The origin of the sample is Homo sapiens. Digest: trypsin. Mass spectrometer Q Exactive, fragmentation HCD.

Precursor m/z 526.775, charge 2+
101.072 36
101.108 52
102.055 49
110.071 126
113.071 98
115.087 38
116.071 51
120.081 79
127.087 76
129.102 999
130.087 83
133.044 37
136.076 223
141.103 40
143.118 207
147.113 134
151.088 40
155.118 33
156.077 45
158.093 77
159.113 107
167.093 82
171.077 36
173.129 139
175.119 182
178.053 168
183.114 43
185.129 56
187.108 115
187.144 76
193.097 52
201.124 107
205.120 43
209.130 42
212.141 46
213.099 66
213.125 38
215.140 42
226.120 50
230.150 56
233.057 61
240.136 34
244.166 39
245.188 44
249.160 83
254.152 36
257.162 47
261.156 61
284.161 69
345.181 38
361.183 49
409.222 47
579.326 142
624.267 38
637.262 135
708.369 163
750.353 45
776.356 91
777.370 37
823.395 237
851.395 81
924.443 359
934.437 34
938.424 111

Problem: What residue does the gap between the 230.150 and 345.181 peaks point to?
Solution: Peak-to-peak difference 115.031; matches aspartate (D), residue mass 115.027.

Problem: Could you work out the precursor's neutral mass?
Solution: The value is 1051.535 Da, the product of (m/z − 1.00728) and 2.

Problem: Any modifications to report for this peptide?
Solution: No, nothing to report.

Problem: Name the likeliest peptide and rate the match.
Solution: KTDEGIAYR [99%]

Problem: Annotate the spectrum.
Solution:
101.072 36 n/a
101.108 52 a1
102.055 49 imm E
110.071 126 n/a
113.071 98 n/a
115.087 38 n/a
116.071 51 n/a
120.081 79 n/a
127.087 76 n/a
129.102 999 n/a
130.087 83 n/a
133.044 37 n/a
136.076 223 imm Y
141.103 40 n/a
143.118 207 n/a
147.113 134 n/a
151.088 40 n/a
155.118 33 n/a
156.077 45 n/a
158.093 77 y1-NH3
159.113 107 n/a
167.093 82 n/a
171.077 36 n/a
173.129 139 n/a
175.119 182 y1
178.053 168 n/a
183.114 43 n/a
185.129 56 n/a
187.108 115 n/a
187.144 76 n/a
193.097 52 n/a
201.124 107 n/a
205.120 43 n/a
209.130 42 n/a
212.141 46 b2-H2O
213.099 66 n/a
213.125 38 b2-NH3
215.140 42 n/a
226.120 50 n/a
230.150 56 b2
233.057 61 n/a
240.136 34 n/a
244.166 39 n/a
245.188 44 n/a
249.160 83 n/a
254.152 36 n/a
257.162 47 n/a
261.156 61 n/a
284.161 69 n/a
345.181 38 b3
361.183 49 n/a
409.222 47 y3
579.326 142 y5
624.267 38 n/a
637.262 135 n/a
708.369 163 y6
750.353 45 n/a
776.356 91 n/a
777.370 37 n/a
823.395 237 y7
851.395 81 n/a
924.443 359 y8
934.437 34 n/a
938.424 111 n/a

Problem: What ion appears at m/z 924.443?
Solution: m/z 924.443 is y8: the last 8 residues (TDEGIAYR), charge 1+.

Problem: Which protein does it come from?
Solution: Peroxiredoxin-2 (PRDX2, P32119), residues 119 to 127.